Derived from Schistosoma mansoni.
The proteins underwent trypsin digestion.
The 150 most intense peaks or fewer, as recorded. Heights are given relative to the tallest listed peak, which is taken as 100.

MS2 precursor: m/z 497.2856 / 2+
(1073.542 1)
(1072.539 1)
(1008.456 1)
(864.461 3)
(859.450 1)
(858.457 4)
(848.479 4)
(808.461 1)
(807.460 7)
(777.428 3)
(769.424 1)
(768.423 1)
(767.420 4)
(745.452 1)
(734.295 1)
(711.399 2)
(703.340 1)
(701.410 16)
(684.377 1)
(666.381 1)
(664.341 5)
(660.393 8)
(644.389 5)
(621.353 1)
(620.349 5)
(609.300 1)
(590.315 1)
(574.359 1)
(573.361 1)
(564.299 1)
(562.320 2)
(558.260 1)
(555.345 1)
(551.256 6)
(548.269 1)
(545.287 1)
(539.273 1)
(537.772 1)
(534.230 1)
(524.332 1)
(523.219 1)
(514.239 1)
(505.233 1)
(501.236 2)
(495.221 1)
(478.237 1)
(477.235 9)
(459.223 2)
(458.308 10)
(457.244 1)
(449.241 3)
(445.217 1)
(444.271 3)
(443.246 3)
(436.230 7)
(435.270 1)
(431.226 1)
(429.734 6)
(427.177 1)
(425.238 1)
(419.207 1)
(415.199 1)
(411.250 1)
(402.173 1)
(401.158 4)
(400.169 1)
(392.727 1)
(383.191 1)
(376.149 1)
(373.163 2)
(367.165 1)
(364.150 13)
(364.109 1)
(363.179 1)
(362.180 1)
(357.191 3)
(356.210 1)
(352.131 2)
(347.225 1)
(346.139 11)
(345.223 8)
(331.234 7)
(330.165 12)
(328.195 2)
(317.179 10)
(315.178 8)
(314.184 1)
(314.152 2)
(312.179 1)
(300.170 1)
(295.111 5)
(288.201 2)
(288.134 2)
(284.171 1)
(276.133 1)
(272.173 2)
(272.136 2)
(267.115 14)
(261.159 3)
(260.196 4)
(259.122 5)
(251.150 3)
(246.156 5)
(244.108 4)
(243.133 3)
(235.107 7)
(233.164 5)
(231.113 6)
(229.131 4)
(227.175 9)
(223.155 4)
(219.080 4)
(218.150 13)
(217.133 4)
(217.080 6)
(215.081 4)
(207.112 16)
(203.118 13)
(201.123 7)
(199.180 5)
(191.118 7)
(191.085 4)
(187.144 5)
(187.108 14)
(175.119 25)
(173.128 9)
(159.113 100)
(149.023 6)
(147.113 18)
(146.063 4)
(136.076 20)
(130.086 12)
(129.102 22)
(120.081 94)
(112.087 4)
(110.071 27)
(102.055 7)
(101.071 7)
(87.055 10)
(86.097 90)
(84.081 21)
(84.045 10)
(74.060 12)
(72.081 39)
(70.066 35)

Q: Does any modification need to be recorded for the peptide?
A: Negative.

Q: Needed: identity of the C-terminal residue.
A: Lysine [K].

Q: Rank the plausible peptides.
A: SVFSELIAK
Match probability: 99%

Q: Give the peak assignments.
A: 72.081 = Imm-V | 84.045 = Imm-E-H2O | 84.081 = Imm-K-NH3 | 86.097 = Imm-L/I | 102.055 = Imm-E | 120.081 = Imm-F | 129.102 = y1-H2O | 130.086 = y1-NH3 | 147.113 = y1 | 159.113 = a2 | 187.108 = b2 | 199.180 = internal-LI-CO | 201.123 = y2-NH3 | 207.112 = internal-FS-CO | 217.080 = internal-SE | 218.150 = y2 | 227.175 = internal-LI | 235.107 = internal-FS | 243.133 = internal-EL | 330.165 = internal-SEL | 331.234 = y3 | 346.139 = internal-FSE-H2O | 364.150 = internal-FSE | 477.235 = internal-FSEL | 478.237 = internal-FSEL isotope | 555.345 = y5-H2O | 573.361 = y5 | 574.359 = y5 isotope | 660.393 = y6 | 807.460 = y7 | 808.461 = y7 isotope
Looks chimeric with: M[+15.9949]FGWLVAR [z=2] - 175.119 = y1 | 246.156 = y2 | 295.111 = b2 | 345.223 = y3 | 352.131 = b3 | 458.308 = y4 | 644.389 = y5 | 701.410 = y6 | 848.479 = y7